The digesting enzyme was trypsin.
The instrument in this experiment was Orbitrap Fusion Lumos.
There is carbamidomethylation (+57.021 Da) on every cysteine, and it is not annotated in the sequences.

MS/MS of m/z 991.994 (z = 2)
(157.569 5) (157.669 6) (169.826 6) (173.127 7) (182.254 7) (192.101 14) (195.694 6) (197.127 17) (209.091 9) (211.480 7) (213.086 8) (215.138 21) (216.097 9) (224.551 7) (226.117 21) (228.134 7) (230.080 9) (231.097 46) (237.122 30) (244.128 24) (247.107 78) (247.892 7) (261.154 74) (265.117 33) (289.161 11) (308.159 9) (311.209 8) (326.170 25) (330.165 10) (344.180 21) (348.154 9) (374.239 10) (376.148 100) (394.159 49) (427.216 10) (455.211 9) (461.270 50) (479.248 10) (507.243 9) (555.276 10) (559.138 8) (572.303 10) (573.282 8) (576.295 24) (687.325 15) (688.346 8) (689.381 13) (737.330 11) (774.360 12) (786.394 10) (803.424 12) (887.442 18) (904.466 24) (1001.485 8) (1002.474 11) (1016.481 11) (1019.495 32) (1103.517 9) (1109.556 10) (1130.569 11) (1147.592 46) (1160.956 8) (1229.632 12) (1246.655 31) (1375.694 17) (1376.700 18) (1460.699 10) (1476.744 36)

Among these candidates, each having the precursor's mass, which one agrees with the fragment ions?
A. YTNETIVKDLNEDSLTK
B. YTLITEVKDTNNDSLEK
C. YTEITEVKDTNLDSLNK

C, YTEITEVKDTNLDSLNK.

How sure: 99%
Peak identities: 197.127 -> int. IT-H2O, 213.086 -> int. TE-H2O, 215.138 -> int. IT, 216.097 -> int. TN, 228.134 -> int. NL, 231.097 -> int. TE, 237.122 -> a_2, 244.128 -> y_2-NH3, 247.107 -> b_2-H2O, 261.154 -> y_2, 265.117 -> b_2, 326.170 -> int. TEI-H2O, 330.165 -> int. TEV, 344.180 -> int. TEI, 374.239 -> y_3, 376.148 -> b_3-H2O, 394.159 -> b_3, 461.270 -> y_4, 479.248 -> a_4, 507.243 -> b_4, 576.295 -> y_5, 688.346 -> y_12++, 689.381 -> y_6, 737.330 -> b_6, 786.394 -> y_7-NH3, 803.424 -> y_7, 887.442 -> y_8-NH3, 904.466 -> y_8, 1001.485 -> y_9-H2O, 1002.474 -> y_9-NH3, 1019.495 -> y_9, 1130.569 -> y_10-NH3, 1147.592 -> y_10, 1229.632 -> y_11-NH3, 1246.655 -> y_11, 1375.694 -> y_12, 1376.700 -> y_12 13C, 1476.744 -> y_13